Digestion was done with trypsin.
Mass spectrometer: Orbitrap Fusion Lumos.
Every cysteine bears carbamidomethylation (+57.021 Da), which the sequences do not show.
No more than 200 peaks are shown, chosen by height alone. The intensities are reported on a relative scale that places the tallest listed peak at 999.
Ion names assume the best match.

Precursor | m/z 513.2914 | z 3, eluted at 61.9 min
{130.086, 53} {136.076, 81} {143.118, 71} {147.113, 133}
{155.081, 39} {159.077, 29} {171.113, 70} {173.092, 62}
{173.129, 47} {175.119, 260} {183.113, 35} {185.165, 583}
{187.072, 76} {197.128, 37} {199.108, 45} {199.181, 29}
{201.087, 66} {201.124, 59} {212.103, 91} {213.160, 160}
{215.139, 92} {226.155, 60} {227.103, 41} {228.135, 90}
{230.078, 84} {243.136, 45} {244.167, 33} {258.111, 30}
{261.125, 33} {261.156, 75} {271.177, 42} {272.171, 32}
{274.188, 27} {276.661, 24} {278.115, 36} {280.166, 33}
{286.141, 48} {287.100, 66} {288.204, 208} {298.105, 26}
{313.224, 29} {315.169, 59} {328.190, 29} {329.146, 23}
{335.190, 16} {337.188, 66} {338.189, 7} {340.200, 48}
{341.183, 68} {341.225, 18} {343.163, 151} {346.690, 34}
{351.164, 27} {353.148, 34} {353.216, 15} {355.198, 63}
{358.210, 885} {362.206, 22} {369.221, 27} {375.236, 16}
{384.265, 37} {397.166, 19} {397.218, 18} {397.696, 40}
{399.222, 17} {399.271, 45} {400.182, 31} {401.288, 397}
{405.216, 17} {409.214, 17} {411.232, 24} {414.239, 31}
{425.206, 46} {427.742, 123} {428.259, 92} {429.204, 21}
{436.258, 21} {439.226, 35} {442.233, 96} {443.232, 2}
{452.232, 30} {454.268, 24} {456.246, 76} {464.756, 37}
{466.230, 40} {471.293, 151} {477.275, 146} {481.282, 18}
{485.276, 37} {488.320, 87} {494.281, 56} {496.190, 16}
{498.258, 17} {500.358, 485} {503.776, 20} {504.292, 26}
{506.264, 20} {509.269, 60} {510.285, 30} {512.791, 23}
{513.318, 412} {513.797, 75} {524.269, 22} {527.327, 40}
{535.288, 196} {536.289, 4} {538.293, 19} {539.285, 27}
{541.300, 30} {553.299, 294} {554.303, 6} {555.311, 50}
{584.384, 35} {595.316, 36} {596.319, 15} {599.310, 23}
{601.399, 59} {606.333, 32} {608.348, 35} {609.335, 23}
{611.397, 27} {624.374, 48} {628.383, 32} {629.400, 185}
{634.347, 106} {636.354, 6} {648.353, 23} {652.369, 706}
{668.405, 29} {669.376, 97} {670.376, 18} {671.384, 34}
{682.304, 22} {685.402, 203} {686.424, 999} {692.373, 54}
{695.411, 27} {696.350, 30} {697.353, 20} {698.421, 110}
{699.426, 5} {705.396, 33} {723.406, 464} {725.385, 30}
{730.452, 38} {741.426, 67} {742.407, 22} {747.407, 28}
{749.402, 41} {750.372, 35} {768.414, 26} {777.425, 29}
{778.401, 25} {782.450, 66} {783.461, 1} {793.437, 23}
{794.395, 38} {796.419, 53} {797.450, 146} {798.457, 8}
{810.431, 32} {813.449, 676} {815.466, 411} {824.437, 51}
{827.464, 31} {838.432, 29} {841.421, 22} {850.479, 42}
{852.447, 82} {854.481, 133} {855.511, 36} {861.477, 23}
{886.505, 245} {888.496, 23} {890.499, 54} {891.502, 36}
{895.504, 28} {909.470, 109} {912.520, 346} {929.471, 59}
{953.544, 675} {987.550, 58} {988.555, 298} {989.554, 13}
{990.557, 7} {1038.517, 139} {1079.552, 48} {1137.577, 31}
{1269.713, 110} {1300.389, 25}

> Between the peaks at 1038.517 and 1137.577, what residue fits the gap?
The gap comes to 99.060. The residue that fits is valine (V), residue mass 99.068.

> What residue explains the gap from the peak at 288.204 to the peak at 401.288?
The interval measures 113.084 and matches leucine or isoleucine (L/I), residue mass 113.084.

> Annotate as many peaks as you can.
  175.119 y1 +R
  288.204 y2 +I
  401.288 y3 +L
  500.358 y4 +V
  629.400 y5 +E
  686.424 y6 +G
  815.466 y7 +E
  886.505 y8 +A
  226.155 b2 +KP
  355.198 b3 +E
  553.299 b5 +PT
  652.369 b6 +V
  723.406 b7 +A
  362.206 b7^2+
  852.447 b8 +E
  909.470 b9 +G
  1038.517 b10 +E
  1137.577 b11 +V
  271.177 y2-17
  384.265 y3-17
  668.405 y6-18
  797.450 y7-18
  648.353 y12-17^2+
  337.188 b3-18
  535.288 b5-18
  624.374 a6
  695.411 a7
  143.118 internal VA-28
  159.077 internal EG-28
  171.113 internal VA
  173.092 internal AE-28
  173.129 internal TV-28
  183.113 internal TV-18
  187.072 internal EG
  199.108 internal PT
  201.087 internal AE
  201.124 internal TV
  227.103 internal PE
  258.111 internal AEG
  286.141 internal GEV
  399.222 internal GEVL
  425.206 internal PEPT
  498.258 internal PTVAE
  524.269 internal PEPTV
  338.189 b3-18 isotope
  536.289 b5-18 isotope
  554.303 b5 isotope
  798.457 y7-18 isotope

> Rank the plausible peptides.
KPEPTVAEGEVLIR (near certain)
Apparently also in the isolation window: IVDNLLPNK/2 at m/z 513.30, with y1 147.113, b2 213.160, y2 261.156, b3 328.190, y3 358.210, b4 442.233, y4 471.293, b5 555.311, y6 698.421, y7 813.449, y8 912.520